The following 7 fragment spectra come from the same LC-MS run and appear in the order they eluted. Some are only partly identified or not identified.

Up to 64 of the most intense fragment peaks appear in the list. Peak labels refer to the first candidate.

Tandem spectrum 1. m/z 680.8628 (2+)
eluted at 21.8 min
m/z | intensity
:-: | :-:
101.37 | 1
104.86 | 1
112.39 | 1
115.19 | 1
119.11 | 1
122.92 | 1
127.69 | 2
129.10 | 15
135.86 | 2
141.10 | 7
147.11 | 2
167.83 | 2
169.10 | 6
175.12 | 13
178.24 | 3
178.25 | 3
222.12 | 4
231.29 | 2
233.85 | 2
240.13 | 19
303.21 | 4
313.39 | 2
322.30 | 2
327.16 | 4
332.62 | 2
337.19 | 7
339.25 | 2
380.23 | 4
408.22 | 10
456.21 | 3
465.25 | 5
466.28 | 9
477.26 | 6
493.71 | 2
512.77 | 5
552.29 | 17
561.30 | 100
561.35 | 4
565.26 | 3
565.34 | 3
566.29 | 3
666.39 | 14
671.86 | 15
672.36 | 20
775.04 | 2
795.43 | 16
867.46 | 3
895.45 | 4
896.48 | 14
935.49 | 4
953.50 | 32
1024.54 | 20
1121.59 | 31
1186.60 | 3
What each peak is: 175.12 is y1 | 303.21 is y2 | 466.28 is y3 | 565.34 is y4 | 666.39 is y5 | 795.43 is y6 | 896.48 is y7 | 953.50 is y8 | 477.26 is y8²⁺ | 1024.54 is y9 | 512.77 is y9²⁺ | 1121.59 is y10 | 561.30 is y10²⁺ | 240.13 is b2 | 337.19 is b3 | 408.22 is b4 | 465.25 is b5 | 566.29 is b6 | 895.45 is b9 | 1186.60 is b11 | 935.49 is y8-H2O | 552.29 is y10-H2O²⁺ | 222.12 is b2-H2O | 380.23 is a4 | 671.86 is precursor-H2O²⁺ | 141.10 is internal-PA-CO | 169.10 is internal-PA | 327.16 is internal-PAGT | 456.21 is internal-PAGTE | 672.36 is precursor-H2O²⁺+i
Candidate: (pyro)-EKPAGTETVYKR
Reliability: leaning
Other candidates: none close

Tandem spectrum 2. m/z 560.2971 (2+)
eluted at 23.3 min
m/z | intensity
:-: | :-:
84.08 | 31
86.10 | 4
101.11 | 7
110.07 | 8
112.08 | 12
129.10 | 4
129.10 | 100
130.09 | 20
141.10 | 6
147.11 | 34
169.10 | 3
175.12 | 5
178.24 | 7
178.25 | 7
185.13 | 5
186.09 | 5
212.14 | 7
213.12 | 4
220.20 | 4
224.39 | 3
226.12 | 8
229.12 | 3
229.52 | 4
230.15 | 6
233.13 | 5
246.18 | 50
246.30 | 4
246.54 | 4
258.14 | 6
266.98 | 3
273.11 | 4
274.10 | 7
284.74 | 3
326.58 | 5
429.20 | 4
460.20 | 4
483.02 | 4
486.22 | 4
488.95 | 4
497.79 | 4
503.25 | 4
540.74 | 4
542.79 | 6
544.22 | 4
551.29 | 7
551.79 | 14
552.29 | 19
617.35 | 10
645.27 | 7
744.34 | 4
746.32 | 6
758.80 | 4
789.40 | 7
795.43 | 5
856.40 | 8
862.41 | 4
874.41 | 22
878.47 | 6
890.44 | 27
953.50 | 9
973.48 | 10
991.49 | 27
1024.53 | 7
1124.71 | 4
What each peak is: no ion series assigned
Candidate: no reliable match

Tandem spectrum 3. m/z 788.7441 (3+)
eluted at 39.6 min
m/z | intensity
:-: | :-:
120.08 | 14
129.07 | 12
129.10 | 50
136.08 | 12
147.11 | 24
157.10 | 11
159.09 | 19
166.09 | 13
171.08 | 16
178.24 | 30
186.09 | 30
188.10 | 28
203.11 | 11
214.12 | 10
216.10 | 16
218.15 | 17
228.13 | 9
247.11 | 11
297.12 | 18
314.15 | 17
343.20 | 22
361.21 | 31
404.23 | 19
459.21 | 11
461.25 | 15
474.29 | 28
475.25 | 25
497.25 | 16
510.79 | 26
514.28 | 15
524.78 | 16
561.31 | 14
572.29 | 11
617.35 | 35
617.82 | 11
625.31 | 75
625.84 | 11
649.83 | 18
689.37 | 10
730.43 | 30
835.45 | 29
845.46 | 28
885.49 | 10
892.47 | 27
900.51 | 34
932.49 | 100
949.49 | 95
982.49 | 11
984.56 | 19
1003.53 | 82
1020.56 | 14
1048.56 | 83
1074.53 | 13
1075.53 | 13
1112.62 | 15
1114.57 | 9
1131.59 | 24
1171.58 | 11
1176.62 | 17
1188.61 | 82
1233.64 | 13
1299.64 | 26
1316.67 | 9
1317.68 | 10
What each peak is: 147.11 is y1 | 218.15 is y2 | 361.21 is y3 | 474.29 is y4 | 617.35 is y5 | 730.43 is y6 | 845.46 is y7 | 932.49 is y8 | 1003.53 is y9 | 1131.59 is y10 | 1188.61 is y11 | 1316.67 is y12 | 247.11 is b2 | 497.25 is b4 | 625.31 is b5 | 835.45 is b7 | 892.47 is b8 | 949.49 is b9 | 475.25 is b9²⁺ | 1048.56 is b10 | 524.78 is b10²⁺ | 1176.62 is b11 | 1233.64 is b12 | 129.10 is y1-H2O | 343.20 is y3-H2O | 1114.57 is y10-NH3 | 1171.58 is y11-NH3 | 1299.64 is y12-NH3 | 649.83 is y12-H2O²⁺ | 561.31 is b5-CH4SO | 885.49 is b9-CH4SO | 984.56 is b10-CH4SO | 1112.62 is b11-CH4SO | 1020.56 is a10 | 157.10 is internal-GV | 186.09 is internal-QG | 214.12 is internal-GGV | 228.13 is internal-VQ | 314.15 is internal-QGQ | 459.21 is internal-SDIE(me) | 1317.68 is y12+i
Candidate: VM(ox)IHQPLGGVQGQASDIE(me)IE(me)AK
Reliability: fairly confident
Other candidates: none close

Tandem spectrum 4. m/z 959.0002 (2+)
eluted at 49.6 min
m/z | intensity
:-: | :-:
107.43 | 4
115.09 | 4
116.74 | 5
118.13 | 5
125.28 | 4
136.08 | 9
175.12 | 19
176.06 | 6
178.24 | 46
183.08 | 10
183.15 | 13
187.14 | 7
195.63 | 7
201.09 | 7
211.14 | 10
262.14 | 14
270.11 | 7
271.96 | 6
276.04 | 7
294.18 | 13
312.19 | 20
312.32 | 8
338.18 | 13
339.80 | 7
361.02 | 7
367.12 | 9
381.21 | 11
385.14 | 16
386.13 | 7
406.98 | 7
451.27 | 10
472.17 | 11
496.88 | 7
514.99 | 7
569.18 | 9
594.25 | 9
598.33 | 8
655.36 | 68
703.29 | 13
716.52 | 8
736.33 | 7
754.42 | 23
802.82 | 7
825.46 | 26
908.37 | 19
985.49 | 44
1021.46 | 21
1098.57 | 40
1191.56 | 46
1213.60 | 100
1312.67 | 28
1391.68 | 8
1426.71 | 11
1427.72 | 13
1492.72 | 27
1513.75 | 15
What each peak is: 262.14 is y2 | 594.25 is y5 | 736.33 is y7 | 908.37 is y9 | 1021.46 is y10 | 1191.56 is y12 | 1391.68 is y14 | 1492.72 is y15 | 312.19 is b3 | 294.18 is b3-H2O | 187.14 is a2
Candidate: LTPITSIGIIGDAAGGW(diox)DK
Reliability: fairly confident
Other candidates: none close

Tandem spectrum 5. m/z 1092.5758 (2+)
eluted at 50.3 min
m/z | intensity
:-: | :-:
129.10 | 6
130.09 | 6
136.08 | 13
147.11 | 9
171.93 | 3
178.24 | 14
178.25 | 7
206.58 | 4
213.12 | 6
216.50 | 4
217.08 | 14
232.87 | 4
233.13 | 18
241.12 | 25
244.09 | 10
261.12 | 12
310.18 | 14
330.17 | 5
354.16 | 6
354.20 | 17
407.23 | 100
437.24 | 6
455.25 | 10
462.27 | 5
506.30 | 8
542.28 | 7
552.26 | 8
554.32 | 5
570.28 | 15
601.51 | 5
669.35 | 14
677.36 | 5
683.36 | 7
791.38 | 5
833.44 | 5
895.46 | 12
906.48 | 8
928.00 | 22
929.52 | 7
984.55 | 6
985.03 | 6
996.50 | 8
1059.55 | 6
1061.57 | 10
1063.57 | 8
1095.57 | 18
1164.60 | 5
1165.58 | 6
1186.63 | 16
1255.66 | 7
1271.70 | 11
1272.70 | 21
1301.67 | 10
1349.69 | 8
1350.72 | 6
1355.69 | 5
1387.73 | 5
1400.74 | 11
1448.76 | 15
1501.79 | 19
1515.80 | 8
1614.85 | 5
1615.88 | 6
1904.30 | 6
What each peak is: 147.11 is y1 | 310.18 is y2 | 407.23 is y3 | 506.30 is y4 | 669.35 is y5 | 929.52 is y7 | 1186.63 is y9 | 1301.67 is y10 | 1400.74 is y11 | 1501.79 is y12 | 1614.85 is y13 | 928.00 is y15²⁺ | 984.55 is y16²⁺ | 217.08 is b2 | 330.17 is b3 | 570.28 is b5 | 683.36 is b6 | 1255.66 is b11 | 1515.80 is b13 | 129.10 is y1-H2O | 130.09 is y1-NH3 | 552.26 is b5-H2O | 542.28 is a5 | 213.12 is internal-PE(me)-CO | 233.13 is internal-PY-CO | 241.12 is internal-PE(me) | 261.12 is internal-PY | 354.20 is internal-LPE(me) | 455.25 is internal-PE(me)IT | 554.32 is internal-PE(me)ITV | 136.08 is imm Y
Candidate: TDLPE(me)ITVDKD(me)FLYVPYK
Reliability: leaning
Other candidates: TDLPE(me)ITVDK(me)DFLYVPYK (doubtful); TDLPE(me)ITVD(me)KDFLYVPYK (doubtful)

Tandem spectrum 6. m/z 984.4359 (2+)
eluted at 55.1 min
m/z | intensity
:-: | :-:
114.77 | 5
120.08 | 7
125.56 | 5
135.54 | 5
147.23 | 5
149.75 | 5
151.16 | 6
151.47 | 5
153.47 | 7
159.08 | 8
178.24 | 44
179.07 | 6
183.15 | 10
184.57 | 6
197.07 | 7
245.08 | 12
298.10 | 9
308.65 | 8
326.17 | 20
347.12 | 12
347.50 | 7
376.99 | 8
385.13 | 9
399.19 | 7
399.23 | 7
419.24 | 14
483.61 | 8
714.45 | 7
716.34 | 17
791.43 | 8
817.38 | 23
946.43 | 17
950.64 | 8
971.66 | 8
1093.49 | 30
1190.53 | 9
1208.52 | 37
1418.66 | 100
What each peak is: 419.24 is y3 | 716.34 is y6 | 817.38 is y7 | 946.43 is y8 | 1093.49 is y9 | 1208.52 is y10 | 1418.66 is y12 | 245.08 is b2 | 385.13 is b4-H2O | 159.08 is internal-TG | 298.10 is internal-E(-h2o)GE | 326.17 is internal-PLD | 120.08 is imm F
Candidate: DETGFPLDFETE(-h2o)GEFPR
Reliability: tentative
Other candidates: DETGFPLDFETEGE(-h2o)FPR (tentative)

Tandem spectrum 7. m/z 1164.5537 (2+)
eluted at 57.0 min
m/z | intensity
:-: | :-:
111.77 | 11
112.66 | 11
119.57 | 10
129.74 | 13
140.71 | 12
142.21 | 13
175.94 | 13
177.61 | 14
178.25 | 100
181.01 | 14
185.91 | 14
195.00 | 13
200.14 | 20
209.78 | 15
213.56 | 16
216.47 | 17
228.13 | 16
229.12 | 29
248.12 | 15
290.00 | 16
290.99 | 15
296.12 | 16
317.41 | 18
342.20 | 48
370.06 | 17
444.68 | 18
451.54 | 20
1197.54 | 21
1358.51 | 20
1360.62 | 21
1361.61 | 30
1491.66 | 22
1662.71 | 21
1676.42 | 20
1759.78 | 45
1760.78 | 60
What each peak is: 1197.54 is y10 | 1360.62 is y11 | 1491.66 is y12 | 1662.71 is y14 | 1759.78 is y15 | 229.12 is b2 | 342.20 is b3 | 1760.78 is y15+i
Candidate: IDLLNPGNMYSFTAE(me)QDMVR
Reliability: doubtful
Other candidates: IDLLNPGNMYSFTAEQD(me)MVR (doubtful)

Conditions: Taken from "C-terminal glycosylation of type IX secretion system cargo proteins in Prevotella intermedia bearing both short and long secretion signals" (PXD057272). Organism of origin: Prevotella intermedia ATCC 25611 = DSM 20706. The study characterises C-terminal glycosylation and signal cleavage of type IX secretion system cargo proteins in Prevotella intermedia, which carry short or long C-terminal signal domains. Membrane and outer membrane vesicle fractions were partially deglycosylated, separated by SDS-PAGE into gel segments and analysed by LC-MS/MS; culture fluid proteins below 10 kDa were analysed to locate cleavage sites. Sample details: strain: ATCC 25611; medium: brain-heart infusion and tryptic soy broth with hemin, vitamin K and cysteine; time: 24 h growth. The digesting enzyme was trypsin. MS2 spectra: HCD, acquired on Orbitrap Fusion Lumos.